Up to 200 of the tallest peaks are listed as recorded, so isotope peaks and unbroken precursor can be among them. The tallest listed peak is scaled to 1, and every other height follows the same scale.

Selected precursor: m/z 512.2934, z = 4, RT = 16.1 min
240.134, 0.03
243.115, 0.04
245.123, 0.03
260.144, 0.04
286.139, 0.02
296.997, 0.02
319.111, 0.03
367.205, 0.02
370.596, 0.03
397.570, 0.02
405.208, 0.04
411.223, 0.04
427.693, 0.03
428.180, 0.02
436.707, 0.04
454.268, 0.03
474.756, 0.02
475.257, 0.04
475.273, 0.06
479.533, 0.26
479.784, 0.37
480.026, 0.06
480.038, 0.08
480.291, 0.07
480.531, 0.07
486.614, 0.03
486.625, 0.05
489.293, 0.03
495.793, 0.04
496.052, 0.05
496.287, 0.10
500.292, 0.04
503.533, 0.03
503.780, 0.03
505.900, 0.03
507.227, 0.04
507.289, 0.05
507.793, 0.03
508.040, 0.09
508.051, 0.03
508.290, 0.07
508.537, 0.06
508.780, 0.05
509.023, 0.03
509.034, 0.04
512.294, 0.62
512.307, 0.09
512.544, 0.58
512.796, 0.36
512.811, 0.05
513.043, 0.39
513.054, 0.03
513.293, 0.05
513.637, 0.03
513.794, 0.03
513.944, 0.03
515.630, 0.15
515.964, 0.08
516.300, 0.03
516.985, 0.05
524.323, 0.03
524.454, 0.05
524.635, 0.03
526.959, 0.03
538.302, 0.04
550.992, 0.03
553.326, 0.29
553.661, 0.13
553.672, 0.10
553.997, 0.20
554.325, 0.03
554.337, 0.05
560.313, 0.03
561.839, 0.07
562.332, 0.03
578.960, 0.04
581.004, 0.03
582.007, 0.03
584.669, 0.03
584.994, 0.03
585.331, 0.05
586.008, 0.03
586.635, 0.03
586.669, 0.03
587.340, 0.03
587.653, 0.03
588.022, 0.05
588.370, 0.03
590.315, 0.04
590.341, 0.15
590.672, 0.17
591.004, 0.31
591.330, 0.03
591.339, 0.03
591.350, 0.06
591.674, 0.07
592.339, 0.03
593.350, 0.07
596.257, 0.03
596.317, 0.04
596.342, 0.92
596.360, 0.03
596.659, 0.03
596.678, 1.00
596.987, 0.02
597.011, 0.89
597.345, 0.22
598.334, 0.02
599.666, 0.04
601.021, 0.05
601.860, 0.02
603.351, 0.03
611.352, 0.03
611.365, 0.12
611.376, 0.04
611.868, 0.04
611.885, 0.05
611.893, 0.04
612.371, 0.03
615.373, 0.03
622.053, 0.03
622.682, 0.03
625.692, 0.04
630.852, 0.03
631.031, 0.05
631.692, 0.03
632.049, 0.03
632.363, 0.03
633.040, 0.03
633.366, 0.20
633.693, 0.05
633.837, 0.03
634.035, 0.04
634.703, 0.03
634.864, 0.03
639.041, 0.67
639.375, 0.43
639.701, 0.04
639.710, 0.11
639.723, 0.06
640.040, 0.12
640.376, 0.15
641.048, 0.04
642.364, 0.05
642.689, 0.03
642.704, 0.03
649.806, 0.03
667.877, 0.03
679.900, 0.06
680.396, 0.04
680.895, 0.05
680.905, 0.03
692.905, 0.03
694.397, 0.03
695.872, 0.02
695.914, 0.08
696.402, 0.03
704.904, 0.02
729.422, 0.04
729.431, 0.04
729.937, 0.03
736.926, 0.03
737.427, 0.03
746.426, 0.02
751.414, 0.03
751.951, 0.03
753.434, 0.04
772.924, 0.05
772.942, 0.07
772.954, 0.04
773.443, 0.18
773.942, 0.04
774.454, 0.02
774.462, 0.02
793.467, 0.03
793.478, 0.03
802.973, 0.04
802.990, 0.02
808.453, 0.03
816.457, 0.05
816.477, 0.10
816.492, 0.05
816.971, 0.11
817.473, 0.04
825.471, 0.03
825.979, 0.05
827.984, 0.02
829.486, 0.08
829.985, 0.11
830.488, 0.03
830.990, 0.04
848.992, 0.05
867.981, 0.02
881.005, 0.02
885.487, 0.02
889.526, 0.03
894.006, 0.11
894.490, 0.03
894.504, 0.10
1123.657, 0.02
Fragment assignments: y9(2+) (561.839), y10(2+) (611.365), y11(2+) (679.900), y12(2+) (729.422), y12(3+) (486.625), y13(2+) (772.942), y13(3+) (515.630), y14(2+) (829.486), y14(3+) (553.326), y15(2+) (894.006), y15(3+) (596.342), y16(3+) (639.041), y16(4+) (479.533), b2 (260.144), b16(3+) (631.031), y8-17(2+) (475.273), y15-17(2+) (885.487), b2-17 (243.115), b10-17(2+) (596.317), prec-17(4+) (508.040), prec(4+) (512.294), y16(4+) isotope (479.784), y16(4+) 2nd isotope (480.038), y16(4+) 3rd isotope (480.291), prec-17(4+) isotope (508.290), prec-17(4+) 2nd isotope (508.537), prec(4+) isotope (512.544), prec(4+) 2nd isotope (512.796), prec(4+) 3rd isotope (513.043), y13(3+) isotope (515.964), y13(3+) 2nd isotope (516.300), y14(3+) isotope (553.661), y14(3+) 2nd isotope (553.997), y14(3+) 3rd isotope (554.337), y15(3+) isotope (596.678), y15(3+) 2nd isotope (597.011), y15(3+) 3rd isotope (597.345), y10(2+) isotope (611.868), y10(2+) 2nd isotope (612.371), y16(3+) isotope (639.375), y16(3+) 2nd isotope (639.710), y16(3+) 3rd isotope (640.040), y11(2+) isotope (680.396), y11(2+) 2nd isotope (680.895), y14(2+) isotope (829.985), y14(2+) 2nd isotope (830.488), y14(2+) 3rd isotope (830.990), y15(2+) isotope (894.504)
Candidates:
* MKELSVHVRQQTRALLH (prob. 0.99)
Modified residues: none
Formula: C88H152N30O24S
Calculated monoisotopic mass: 2045.1316 Da
Matched intensity: 59%
Bond coverage: 9 of 16
Protein: ATP-binding cassette sub-family A member 6 (Abca6, Q8K441)
Position in protein: 1-17
Precursor neutral mass: 2045.144 Da
Order not shown by the fragments: R9-L16

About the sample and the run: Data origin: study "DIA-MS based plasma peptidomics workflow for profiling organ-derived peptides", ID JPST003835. Sample: Mus musculus. Recorded for this sample: material: liver; extract: endogenous peptide extract. Which protease was used? None; the peptides were measured undigested. Instrument: timsTOF HT.